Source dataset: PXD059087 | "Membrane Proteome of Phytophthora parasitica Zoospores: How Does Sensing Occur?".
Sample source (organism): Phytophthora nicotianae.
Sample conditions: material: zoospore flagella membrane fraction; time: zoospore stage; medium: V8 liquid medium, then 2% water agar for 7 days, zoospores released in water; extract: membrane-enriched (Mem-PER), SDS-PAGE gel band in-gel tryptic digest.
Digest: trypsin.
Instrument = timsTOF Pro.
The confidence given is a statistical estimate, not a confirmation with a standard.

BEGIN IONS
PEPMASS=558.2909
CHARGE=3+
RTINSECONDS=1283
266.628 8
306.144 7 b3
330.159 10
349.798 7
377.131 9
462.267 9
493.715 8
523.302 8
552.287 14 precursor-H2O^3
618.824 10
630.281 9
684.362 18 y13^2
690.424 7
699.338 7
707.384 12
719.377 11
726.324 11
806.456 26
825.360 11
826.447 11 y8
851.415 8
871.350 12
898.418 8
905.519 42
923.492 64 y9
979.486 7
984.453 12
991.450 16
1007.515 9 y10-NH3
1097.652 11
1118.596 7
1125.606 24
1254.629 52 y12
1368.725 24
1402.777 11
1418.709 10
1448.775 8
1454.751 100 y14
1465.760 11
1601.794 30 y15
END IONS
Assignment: AFSLETTPHESVAGVK
Match probability: 90%
Elemental formula: C74H117N19O25; Monoisotopic mass: 1671.8468 Da; Precursor mass error: +2.4 ppm; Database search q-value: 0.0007; Protein's organism: Phytophthora nicotianae; Residues the ladder does not order: E5-T7, H9-K16